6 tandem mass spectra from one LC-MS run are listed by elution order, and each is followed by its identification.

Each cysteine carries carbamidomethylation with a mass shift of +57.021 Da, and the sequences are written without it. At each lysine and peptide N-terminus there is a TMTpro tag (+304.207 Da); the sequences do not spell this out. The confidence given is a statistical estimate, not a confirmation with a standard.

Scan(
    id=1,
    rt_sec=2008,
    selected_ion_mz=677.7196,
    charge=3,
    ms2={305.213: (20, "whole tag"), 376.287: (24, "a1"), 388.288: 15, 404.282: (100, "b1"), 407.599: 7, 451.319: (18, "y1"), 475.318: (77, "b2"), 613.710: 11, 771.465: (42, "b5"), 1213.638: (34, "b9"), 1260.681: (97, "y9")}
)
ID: VAPAQPSEEGPGRK
How sure: high

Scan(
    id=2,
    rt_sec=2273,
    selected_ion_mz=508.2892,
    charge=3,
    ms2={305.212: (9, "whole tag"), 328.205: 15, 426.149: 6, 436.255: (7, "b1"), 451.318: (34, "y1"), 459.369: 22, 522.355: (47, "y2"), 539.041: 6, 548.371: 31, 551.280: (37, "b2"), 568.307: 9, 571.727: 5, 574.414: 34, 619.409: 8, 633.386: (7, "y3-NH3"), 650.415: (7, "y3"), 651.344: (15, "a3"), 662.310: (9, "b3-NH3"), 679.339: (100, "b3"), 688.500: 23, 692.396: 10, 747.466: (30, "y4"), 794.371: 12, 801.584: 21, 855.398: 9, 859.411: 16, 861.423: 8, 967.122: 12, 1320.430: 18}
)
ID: MDQPPQAK
How sure: very high

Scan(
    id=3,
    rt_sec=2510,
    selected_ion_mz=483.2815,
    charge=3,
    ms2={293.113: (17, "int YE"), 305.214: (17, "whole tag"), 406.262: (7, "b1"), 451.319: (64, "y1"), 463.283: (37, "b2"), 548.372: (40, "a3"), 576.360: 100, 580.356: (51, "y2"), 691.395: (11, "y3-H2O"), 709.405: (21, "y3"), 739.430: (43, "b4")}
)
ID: TGIYEEK
How sure: very high

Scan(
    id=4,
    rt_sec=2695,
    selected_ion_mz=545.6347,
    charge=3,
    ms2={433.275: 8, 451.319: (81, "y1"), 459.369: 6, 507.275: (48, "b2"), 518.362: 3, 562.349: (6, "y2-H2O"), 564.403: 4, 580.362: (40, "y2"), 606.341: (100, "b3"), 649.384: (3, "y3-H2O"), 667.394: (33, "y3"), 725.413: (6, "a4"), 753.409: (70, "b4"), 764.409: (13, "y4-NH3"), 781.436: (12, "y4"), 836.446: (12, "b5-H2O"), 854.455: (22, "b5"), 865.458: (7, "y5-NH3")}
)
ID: SDVFTNSEK
How sure: very high

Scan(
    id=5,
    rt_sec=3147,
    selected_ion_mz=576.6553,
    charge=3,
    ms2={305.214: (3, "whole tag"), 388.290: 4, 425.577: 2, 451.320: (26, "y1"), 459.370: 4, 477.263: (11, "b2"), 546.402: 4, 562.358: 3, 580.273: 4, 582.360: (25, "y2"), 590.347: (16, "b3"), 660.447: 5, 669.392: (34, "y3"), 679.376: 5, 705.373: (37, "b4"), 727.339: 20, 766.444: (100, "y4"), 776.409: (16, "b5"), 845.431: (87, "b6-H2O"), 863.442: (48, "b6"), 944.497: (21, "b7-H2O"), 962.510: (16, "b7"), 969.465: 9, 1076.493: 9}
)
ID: GDLDASVPSMK
How sure: very high

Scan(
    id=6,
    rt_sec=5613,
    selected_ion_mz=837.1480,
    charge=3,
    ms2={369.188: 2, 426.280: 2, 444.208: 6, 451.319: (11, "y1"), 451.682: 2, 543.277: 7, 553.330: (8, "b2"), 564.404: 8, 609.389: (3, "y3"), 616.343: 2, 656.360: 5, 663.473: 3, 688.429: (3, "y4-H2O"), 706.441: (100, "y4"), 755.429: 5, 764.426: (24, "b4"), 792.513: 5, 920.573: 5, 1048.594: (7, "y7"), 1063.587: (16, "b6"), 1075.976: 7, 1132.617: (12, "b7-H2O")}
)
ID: FTPNWLSVLVDNLPGTK
How sure: high

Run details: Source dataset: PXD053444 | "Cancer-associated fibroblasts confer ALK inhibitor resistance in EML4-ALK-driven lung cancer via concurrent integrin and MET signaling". The sample analysed here came from Homo sapiens. The study asks how cancer-associated fibroblasts make EML4-ALK-driven non-small cell lung cancer cells resistant to ALK kinase inhibitors. Cell-type-specific labelling with amino acid precursors (CTAP) was combined with TMTpro 16-plex expression proteomics to compare cancer cells in monoculture and in coculture with fibroblasts, treated with vehicle (DMSO) or an ALK inhibitor, with 4 replicates each. All runs here are high-pH fractions of one multiplexed pool. Urea lysis, reduction/alkylation, Lys-C digestion, TMTpro 16-plex labelling, pooling, high-pH reversed-phase fractionation into 24 concatenated fractions; nanoLC C18 120-min gradient, Q Exactive HF-X, top-20 DDA. Sample details: run type: fraction series; extract: whole proteome (no phospho-enrichment); tmt channels: vehicle (DMSO) or ALK inhibitor (AL1), monoculture or coculture with fibroblasts, 4 replicates each; fraction: 13.